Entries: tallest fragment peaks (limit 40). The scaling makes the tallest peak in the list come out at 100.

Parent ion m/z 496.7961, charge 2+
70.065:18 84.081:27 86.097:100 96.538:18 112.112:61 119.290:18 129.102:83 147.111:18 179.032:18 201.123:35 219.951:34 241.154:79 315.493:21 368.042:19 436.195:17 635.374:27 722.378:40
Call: none found

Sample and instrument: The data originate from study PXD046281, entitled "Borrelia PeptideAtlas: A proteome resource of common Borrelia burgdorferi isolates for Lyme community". Sample: Borreliella burgdorferi. The sample: strain: B31-5A4; method: Q Exactive.